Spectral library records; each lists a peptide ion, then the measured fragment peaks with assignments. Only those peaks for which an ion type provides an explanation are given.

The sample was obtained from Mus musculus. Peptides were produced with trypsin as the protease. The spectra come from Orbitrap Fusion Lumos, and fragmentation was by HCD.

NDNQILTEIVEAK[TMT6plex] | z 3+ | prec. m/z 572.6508
197.128;58 = internal LT-H2O
201.123;65 = internal VE-CO
202.082;26 = a2+
213.087;34 = internal TE-H2O
215.139;44 = internal LT
229.118;69 = internal VE
230.077;82 = b2+
230.170;199 = whole tag
231.097;78 = internal TE
243.108;68 = internal NQ
326.171;31 = internal LTE-H2O
327.094;29 = b3-NH3+
344.120;56 = b3+
344.182;46 = internal LTE
356.193;49 = internal NQI
358.136;31 = internal DNQ
376.276;620 = y1+
447.313;860 = y2+
455.152;94 = b4-NH3+
472.179;269 = b4+
557.268;30 = a5+
558.345;145 = y3-H2O+
567.253;28 = b5-H2O+
568.236;102 = b5-NH3+
576.355;999 = y3+
585.263;210 = b5+
675.424;447 = y4+
681.320;59 = b6-NH3+
698.346;44 = b6+
781.384;61 = b7-H2O+
782.368;35 = b7-NH3+
788.507;89 = y5+
910.426;65 = b8-H2O+
911.411;68 = b8-NH3+
917.549;30 = y6+
928.436;77 = b8+
Confidence: 0.99

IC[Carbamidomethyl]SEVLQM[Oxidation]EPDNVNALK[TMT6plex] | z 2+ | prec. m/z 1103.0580
133.043;34 = immonium C(cam)
217.082;91 = internal SE
230.059;33 = internal C[Carbamidomethyl]S-H2O
230.170;159 = whole tag
242.150;70 = internal LQ
246.127;35 = a2+
248.070;72 = internal C[Carbamidomethyl]S
259.074;61 = internal M[Oxidation]E-H2O
274.122;196 = b2+
276.101;39 = internal QM[Oxidation]
277.085;41 = internal M[Oxidation]E
298.139;33 = internal SEV-H2O
316.150;110 = internal SEV
327.130;78 = internal PDN
341.219;34 = internal VLQ
343.143;44 = b3-H2O+
359.102;141 = internal C[Carbamidomethyl]SE-H2O
361.154;69 = b3+
376.276;450 = y1+
377.112;237 = internal C[Carbamidomethyl]SE
387.133;33 = internal QM[Oxidation]E-H2O
389.185;37 = internal LQM[Oxidation]
405.143;39 = internal QM[Oxidation]E
426.198;48 = internal PDNV
429.233;45 = internal SEVL
472.186;102 = b4-H2O+
476.181;224 = internal C[Carbamidomethyl]SEV
489.359;297 = y2+
490.196;137 = b4+
560.397;288 = y3+
561.270;74 = a5+
571.254;47 = b5-H2O+
589.264;79 = b5+
611.278;57 = internal PDNVNA
657.412;42 = y4-NH3+
674.439;447 = y4+
773.508;131 = y5+
870.524;49 = y6-NH3+
887.550;327 = y6+
1002.577;76 = y7+
1081.618;39 = y8-H2O+
1082.603;93 = y8-NH3+
1099.630;999 = y8+
1210.659;115 = y9-H2O+
1228.673;200 = y9+
1311.708;231 = y10-CH4SO+
1375.708;65 = y10+
1439.766;82 = y11-CH4SO+
1552.852;105 = y12-CH4SO+
Confidence: 0.99

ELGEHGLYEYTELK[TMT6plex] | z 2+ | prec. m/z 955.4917
136.076;106 = immonium Y
187.071;104 = internal GE
195.088;286 = internal HG
215.139;147 = a2+
225.123;154 = b2-H2O+
230.170;560 = whole tag
249.098;74 = internal EH-H2O
267.109;122 = internal EH
293.113;97 = internal YE
300.156;72 = b3+
306.120;131 = internal GEH-H2O
308.172;174 = internal HGL
324.130;241 = internal GEH
376.276;999 = y1+
381.152;143 = internal GEHG
437.215;84 = internal LGEH
489.360;615 = y2+
538.262;186 = a5+
548.247;319 = b5-H2O+
566.257;175 = b5+
595.284;124 = a6+
600.392;75 = y3-H2O+
605.268;471 = b6-H2O+
618.403;394 = y3+
623.279;458 = b6+
708.368;199 = a7+
718.352;187 = b7-H2O+
719.450;554 = y4+
736.362;233 = b7+
881.415;105 = b8-H2O+
882.513;649 = y5+
899.425;93 = b8+
946.987;94 = parent-NH3++
993.545;108 = y6-H2O+
1010.457;83 = b9-H2O+
1011.463;88 = b9-H2O+ 13C
1011.556;496 = y6+
1028.469;73 = b9+
1029.471;81 = b9+ 13C
1174.619;523 = y7+
1287.703;151 = y8+
1344.725;344 = y9+
Confidence: 0.99